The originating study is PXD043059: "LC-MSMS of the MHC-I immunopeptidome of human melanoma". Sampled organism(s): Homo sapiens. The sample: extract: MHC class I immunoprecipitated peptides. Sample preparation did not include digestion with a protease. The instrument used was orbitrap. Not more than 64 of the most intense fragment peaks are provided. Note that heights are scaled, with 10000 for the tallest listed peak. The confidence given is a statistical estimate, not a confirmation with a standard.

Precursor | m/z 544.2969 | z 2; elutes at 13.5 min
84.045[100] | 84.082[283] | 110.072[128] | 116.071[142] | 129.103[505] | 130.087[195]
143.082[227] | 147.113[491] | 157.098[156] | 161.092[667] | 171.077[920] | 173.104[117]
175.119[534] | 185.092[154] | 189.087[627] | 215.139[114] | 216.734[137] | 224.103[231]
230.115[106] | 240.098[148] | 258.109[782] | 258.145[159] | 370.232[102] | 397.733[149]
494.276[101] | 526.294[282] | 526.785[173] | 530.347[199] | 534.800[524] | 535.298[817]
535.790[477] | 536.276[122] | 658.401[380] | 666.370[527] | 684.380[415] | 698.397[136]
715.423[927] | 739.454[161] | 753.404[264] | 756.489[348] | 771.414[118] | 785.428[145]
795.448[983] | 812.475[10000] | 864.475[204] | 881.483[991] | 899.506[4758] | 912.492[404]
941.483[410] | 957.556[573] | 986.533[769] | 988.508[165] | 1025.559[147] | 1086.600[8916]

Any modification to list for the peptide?
No, there is none to report.

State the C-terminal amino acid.
Lysine (K)

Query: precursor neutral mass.
Take the m/z, subtract 1.00728, multiply what remains by 2, and you get 1086.579 Da.

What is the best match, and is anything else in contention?
1. TSSPGQRVQK (prob. 0.99)

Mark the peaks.
Q-NH3 immonium (84.045), K-NH3 immonium (84.082), y(1)-H2O (129.103), y(1)-NH3 (130.087), y(1) (147.113), internal-SP-CO (157.098), a(2) (161.092), b(2)-H2O (171.077), internal-SP (185.092), b(2) (189.087), b(3)-H2O (258.109), y(2)-NH3 (258.145), y(4) (530.347), y(5) (658.401), internal-PGQRVQ (666.370), y(6)-NH3 (698.397), y(6) (715.423), y(7)-NH3 (795.448), y(7) (812.475), y(8) (899.506), b(9) (941.483), y(9) (986.533)